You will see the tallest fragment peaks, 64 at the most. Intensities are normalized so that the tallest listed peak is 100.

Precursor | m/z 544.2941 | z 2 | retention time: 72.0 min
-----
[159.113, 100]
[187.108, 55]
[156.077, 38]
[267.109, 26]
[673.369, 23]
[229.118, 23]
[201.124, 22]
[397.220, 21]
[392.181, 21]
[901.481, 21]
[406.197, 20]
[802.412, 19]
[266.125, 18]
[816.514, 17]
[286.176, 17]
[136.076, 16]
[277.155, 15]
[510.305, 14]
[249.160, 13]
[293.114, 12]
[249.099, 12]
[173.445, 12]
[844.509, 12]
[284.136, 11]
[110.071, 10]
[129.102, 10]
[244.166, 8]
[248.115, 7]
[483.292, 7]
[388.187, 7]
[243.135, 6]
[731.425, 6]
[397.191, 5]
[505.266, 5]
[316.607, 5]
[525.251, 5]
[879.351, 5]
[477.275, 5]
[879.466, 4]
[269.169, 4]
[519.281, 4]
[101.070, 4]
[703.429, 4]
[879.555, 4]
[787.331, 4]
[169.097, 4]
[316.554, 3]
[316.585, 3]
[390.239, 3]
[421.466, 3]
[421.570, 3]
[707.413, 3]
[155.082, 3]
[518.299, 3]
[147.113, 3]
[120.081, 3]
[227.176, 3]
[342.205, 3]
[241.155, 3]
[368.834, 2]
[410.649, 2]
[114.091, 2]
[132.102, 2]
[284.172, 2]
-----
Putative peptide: SVVEYLLQH
Assignment confidence: 99%
Modifications: none | Theoretical neutral mass: 1086.5710 Da | Share of listed intensity explained: 75% | Cleavages seen: 7 of 8 | Protein match: Poly [ADP-ribose] polymerase tankyrase-2 (TNKS2, Q9H2K2) | Species: Homo sapiens
Labelled peaks: a2 159.11, b2 187.11, y1 156.08, y2-NH3 267.11, y5 673.37, internal VE 229.12, internal VE-CO 201.12, y3 397.22, internal VEY 392.18, y7 901.48, internal EYL 406.20, y6 802.41, y2-H2O 266.13, b3 286.18, immonium Y 136.08, internal YL 277.16, y4 510.31, internal YL-CO 249.16, internal EY 293.11, y2 284.14, immonium H 110.07, internal EYL-H2O 388.19, internal VEYL 505.27, internal EYLL 519.28, immonium Q 101.07, b2-H2O 169.10, internal YLL 390.24, internal YLLQ 518.30, internal LL 227.18

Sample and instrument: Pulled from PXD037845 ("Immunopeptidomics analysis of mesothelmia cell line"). Sample: Homo sapiens. Cryomilled cells lysed in IGEPAL buffer; HLA-I complexes captured with W6/32 antibody, eluted with 10% acetic acid, RP-HPLC fractionated into 48 fractions concatenated to 10; nanoLC C18 Orbitrap Fusion DDA, HCD, no enzyme. No protease digestion was performed before the peptides were measured. Tandem mass spectra were obtained on Orbitrap Fusion.